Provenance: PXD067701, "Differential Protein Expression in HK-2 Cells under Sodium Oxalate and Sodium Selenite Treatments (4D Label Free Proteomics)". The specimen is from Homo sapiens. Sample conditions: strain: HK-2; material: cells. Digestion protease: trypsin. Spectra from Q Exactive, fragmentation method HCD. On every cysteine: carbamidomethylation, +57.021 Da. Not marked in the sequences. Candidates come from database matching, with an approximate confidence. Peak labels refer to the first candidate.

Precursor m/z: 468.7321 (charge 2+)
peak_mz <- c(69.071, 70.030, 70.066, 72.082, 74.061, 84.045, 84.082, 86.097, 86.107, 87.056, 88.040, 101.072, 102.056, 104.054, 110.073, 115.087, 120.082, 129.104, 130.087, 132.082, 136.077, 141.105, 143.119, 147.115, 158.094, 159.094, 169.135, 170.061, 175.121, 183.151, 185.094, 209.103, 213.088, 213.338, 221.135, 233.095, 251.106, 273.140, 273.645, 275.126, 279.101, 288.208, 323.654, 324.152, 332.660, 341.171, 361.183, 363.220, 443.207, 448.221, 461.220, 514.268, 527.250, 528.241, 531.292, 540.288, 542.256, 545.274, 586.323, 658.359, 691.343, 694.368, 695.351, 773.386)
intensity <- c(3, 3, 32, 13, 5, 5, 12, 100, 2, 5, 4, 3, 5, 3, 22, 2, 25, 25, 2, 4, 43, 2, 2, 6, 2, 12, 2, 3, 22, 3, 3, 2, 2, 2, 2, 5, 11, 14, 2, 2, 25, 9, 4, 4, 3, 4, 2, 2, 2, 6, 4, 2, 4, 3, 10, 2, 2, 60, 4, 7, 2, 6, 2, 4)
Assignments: 70.07 is immonium P; 86.10 is immonium L/I; 88.04 is immonium D; 136.08 is immonium Y; 158.09 is y1-NH3; 175.12 is y1; 185.09 is int. PS; 251.11 is a2; 273.14 is y5++; 279.10 is b2; 361.18 is y3; 448.22 is y4; 545.27 is y5; 658.36 is y6; 773.39 is y7
Proposed sequence: YDIPSADR [confident]
Modifications: none
Molecular formula: C40H61N11O15
Share of listed intensity explained: 57%
Cleavages seen: 6 of 7
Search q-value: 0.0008
Source protein: Ubiquitin-like modifier-activating enzyme 1 (UBA1, P22314)
Protein positions: 873-880
Taxon: Homo sapiens
Peptide ends: one end was not made by the enzyme